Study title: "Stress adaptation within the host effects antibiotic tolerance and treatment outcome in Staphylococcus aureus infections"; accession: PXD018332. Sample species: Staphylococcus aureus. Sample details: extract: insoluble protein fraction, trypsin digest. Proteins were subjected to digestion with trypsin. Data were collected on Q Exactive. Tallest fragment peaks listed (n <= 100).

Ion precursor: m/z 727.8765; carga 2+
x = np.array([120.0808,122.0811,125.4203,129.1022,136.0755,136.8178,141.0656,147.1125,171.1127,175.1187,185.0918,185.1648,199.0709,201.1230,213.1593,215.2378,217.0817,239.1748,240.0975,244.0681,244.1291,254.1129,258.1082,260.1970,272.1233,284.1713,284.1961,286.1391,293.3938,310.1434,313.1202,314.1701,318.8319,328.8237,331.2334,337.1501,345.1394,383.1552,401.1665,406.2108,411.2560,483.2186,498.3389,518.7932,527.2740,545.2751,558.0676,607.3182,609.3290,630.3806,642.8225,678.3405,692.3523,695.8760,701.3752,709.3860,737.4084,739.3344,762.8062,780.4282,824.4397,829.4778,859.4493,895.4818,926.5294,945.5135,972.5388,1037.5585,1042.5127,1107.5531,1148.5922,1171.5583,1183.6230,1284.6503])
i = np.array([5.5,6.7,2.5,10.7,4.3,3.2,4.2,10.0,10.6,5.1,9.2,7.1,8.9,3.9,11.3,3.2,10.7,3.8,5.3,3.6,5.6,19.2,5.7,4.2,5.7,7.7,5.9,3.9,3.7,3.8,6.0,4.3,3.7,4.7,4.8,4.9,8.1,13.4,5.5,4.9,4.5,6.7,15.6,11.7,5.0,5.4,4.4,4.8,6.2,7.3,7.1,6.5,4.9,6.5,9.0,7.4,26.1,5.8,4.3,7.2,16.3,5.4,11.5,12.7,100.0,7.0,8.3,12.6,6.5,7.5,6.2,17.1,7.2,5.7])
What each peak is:
y6+: 737.4084
y7+: 824.4397
y8+: 895.4818
y1-H2O+: 129.1022
b2+: 171.1127
y1+: 147.1125
y2+: 284.1713
y10-CH4SO+: 1107.5531
y11++: 642.8225
y12++: 678.3405
y9+: 1042.5127
parent-CH4SO++: 695.8760
b3+: 284.1961
y11+: 1284.6503
y4+: 527.2740
int AIE: 314.1701
Proposed peptides:
1) VAIEM[Oxidation]ASPLGWHK | 99%
Elemental formula: C66H103N17O18S
Mass error: -0.2 ppm
Explained intensity: 23%
Cleavages seen: 10 of 12
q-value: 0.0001
From protein: Transketolase (tkt, P66962)
Residues: 609-621
Neutral mass: 1453.738 Da
Stretches of unproven order: P8-L9, G10-W11